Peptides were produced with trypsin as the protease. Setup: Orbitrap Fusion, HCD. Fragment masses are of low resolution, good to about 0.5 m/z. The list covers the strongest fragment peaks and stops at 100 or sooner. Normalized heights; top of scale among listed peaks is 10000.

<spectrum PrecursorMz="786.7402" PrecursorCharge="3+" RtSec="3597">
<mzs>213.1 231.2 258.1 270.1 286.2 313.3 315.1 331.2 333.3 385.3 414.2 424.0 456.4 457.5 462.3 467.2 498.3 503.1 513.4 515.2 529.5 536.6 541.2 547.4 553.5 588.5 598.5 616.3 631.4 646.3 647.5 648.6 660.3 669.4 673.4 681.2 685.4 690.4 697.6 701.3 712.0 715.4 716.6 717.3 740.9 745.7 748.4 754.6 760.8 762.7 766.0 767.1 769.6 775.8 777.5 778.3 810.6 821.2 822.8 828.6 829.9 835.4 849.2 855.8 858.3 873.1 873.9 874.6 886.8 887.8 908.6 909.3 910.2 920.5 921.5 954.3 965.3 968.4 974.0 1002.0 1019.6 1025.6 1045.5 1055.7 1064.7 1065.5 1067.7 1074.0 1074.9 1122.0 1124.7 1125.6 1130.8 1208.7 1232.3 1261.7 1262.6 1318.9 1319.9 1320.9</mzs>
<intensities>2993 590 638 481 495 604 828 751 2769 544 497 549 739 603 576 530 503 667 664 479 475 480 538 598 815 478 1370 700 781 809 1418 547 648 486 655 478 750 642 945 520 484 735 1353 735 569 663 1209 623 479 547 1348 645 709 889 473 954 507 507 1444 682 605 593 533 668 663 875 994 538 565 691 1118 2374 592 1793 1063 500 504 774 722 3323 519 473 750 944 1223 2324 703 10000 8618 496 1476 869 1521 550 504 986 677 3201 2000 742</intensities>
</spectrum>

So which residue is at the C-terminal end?
Lysine, i.e. K.

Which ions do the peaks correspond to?
y2 +WK (333.3), y5 +QSV (647.5), y8 +GTD (920.5), y9 +F (1067.7), y10 +G (1124.7), y11 +H (1261.7), y11^2 (631.4), y12 +G (1318.9), y13^2 +L (716.6), y14^2 +V (766.0), y15^2 +I (822.8), y16^2 +T (873.1), y17^2 +A (908.6), y19^2 +GE (1002.0), y21^2 +GS (1074.0), b2 +VI (213.1), b8 (715.4), b9 +I (828.6), b14^2 (646.3), b16^2 +FG (748.4), y21-H2O^2 (1064.7), y5+i (648.6), y8+i (921.5), y10+i (1125.6), y11+i (1262.6), y12+i (1319.9)

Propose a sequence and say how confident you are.
VIGSGEATIVLGHGFGTDQSVWK
Confidence: 0.99
Alternatives: none close

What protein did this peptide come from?
Probable esterase KAI2 (KAI2, Q9SZU7), residues 12 to 34; the same sequence is also encoded elsewhere (other genes: 1).